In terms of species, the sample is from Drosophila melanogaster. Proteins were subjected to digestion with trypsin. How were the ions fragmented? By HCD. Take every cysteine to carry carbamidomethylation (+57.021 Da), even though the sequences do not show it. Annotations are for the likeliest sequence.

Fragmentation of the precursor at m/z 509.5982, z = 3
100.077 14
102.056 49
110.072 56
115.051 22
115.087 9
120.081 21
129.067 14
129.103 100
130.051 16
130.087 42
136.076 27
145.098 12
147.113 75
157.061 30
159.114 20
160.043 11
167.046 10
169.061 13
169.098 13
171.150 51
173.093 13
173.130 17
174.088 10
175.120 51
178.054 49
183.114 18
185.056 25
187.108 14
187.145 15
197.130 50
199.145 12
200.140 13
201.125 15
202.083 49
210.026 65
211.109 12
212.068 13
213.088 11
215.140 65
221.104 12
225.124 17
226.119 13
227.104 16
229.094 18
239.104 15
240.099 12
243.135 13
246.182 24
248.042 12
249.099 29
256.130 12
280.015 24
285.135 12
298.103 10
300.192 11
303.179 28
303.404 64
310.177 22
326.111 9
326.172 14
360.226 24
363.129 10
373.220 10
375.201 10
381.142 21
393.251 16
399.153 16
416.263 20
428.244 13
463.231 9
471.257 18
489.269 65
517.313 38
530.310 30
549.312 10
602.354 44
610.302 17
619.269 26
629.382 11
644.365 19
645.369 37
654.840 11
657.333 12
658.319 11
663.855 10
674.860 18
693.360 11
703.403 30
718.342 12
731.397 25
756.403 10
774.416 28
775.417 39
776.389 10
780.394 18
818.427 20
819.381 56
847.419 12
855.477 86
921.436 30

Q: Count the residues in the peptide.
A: Residues: 13.

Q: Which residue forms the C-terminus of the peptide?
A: The residue is lysine (K).

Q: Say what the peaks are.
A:
| m/z | ion |
|---|---|
| 129.103 | y1-18 |
| 855.477 | y7 |
| 147.113 | y1 |
| 110.072 | immonium H |
| 197.130 | y3^2+ |
| 202.083 | b2 |
| 102.056 | immonium E |
| 130.087 | y1-17 |
| 530.310 | y4 |
| 185.056 | b2-17 |
| 246.182 | y2 |
| 120.081 | immonium F |
| 610.302 | internal-PEVHF |
| 393.251 | y3 |
| 326.172 | internal-PEV |
| 428.244 | y7^2+ |
| 629.382 | y5 |
| 654.840 | y11-17^2+ |
| 549.312 | y9^2+ |
| 174.088 | a2 |
| 463.231 | internal-PEVH |

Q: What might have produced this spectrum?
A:
1) SNNNNKPEVHFVK (confidence 99%)

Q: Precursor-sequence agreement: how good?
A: Calculation gives m/z 509.5952, hence an error of +5.9 ppm.

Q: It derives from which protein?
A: RE40518p (TwdlM, Q9VBE2), residues 211 to 223.

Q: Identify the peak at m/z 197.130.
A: That peak, m/z 197.130, is y3^2+: the last 3 residues (FVK), charge 2+.